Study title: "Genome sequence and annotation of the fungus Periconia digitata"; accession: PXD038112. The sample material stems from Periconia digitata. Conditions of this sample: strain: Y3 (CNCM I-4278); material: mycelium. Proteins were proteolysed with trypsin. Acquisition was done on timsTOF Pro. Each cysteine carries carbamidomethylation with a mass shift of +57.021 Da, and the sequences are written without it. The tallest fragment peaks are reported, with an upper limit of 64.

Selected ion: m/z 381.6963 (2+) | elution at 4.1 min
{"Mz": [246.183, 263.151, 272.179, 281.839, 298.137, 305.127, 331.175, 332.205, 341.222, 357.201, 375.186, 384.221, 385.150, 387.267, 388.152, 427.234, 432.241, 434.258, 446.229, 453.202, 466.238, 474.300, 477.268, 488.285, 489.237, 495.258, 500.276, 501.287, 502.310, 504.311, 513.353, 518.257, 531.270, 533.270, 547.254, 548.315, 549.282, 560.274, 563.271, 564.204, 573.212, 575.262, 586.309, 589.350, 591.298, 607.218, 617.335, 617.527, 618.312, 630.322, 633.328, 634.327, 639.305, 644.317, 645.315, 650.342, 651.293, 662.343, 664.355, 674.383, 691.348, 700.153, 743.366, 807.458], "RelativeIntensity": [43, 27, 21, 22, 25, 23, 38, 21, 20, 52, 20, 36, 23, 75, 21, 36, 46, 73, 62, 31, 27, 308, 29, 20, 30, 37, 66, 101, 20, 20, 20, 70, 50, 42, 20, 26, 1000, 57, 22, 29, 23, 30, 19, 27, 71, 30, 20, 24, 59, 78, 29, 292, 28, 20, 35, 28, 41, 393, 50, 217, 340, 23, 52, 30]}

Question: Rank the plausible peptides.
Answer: AGCSIVR
Chance of being right: 0.95

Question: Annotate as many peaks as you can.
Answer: {"691.348": "y6", "474.300": "y4", "634.327": "y5", "387.267": "y3"}

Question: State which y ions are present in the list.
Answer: y3, y4, y5 and y6.

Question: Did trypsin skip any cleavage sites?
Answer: None were missed.

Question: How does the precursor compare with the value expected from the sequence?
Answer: m/z (calc) = 381.7000; error = -9.6 ppm.

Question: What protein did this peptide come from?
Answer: Arginase (PDIGIT_LOCUS7705, A0A9W4XVK1), residues 310 to 316.